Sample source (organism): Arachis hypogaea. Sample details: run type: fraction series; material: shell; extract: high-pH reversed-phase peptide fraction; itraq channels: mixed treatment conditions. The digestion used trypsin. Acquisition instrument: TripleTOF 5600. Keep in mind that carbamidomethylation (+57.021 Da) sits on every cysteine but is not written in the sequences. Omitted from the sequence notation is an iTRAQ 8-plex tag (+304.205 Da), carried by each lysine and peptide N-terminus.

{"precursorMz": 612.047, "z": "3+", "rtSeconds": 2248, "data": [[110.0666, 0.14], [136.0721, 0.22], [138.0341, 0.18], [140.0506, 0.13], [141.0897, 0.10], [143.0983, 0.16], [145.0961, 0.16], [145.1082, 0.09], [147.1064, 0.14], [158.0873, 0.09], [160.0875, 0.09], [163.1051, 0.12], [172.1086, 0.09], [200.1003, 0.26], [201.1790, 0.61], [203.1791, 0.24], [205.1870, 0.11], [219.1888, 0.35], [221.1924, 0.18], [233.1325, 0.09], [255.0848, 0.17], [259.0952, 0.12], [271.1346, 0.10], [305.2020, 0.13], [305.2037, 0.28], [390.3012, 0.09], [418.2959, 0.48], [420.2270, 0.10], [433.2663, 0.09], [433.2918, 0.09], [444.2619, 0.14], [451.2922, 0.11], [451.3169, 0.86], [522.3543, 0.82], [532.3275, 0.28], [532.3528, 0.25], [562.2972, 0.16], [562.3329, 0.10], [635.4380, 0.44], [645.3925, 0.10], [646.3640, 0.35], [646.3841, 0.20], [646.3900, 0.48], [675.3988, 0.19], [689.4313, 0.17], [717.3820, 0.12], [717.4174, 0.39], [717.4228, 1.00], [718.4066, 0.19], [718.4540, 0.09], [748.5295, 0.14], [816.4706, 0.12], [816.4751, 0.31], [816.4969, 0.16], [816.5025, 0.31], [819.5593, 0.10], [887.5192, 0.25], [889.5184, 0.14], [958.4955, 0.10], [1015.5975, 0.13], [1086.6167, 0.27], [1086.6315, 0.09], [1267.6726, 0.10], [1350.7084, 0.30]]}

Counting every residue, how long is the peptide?
Residue count: 12.

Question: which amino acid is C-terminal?
Lysine (K).

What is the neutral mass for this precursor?
Mass (neutral) 1833.119 Da, computed as (m/z − 1.00728) × 3.

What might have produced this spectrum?
INNAVAQALLAK
Confidence: very high, 99%

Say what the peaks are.
  390.3012 a1
  418.2959 b1
  451.3169 y1
  522.3543 y2
  635.4380 y3
  646.3841 b3
  717.4174 b4
  748.5295 y4
  819.5593 y5
  887.5192 b6
  1086.6167 b8

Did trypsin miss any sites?
None were missed.